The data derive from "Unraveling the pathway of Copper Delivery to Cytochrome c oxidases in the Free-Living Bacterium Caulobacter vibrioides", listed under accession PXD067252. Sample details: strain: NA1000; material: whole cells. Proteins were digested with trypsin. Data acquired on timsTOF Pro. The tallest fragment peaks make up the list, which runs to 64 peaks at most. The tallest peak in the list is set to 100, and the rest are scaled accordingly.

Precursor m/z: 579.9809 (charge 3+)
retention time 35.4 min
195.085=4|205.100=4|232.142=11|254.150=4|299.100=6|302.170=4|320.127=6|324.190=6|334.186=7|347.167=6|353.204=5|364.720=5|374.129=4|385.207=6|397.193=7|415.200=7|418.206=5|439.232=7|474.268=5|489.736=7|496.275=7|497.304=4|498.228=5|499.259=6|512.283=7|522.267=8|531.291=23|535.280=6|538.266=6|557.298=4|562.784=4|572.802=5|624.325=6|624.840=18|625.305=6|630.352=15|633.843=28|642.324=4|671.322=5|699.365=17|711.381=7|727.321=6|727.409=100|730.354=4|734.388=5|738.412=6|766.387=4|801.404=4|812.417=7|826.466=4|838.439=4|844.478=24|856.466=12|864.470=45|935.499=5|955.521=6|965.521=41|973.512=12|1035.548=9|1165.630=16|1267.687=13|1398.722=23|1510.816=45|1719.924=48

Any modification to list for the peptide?
Nope.

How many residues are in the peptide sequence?
16 amino acid residues.

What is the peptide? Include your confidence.
QVLMTSITHPVIADGR
Match confidence: 99%

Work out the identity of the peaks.
y2 at 232.142; TSI internal at 302.170; MTS internal at 320.127; b3-NH3 at 324.190; HPV internal at 334.186; y3 at 347.167; y4 at 418.206; SITH internal at 439.232; PVIAD internal at 496.275; y5 at 531.291; y12-H2O²⁺ at 624.840; y6 at 630.352; y12²⁺ at 633.843; b6-H2O at 642.324; y13²⁺ at 699.365; y7 at 727.409; b8-H2O at 856.466; y8 at 864.470; y9 at 965.521; y11 at 1165.630; y14 at 1510.816

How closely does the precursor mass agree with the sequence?
The mass error is -2.0 ppm, as the calculated m/z is 579.9821.

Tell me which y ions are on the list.
y2, y3, y4, y5, y6, y7, y8, y9, y11, y12, y13 and y14.

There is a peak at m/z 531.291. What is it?
m/z 531.291 = y5; the last 5 residues (IADGR), charge 1+.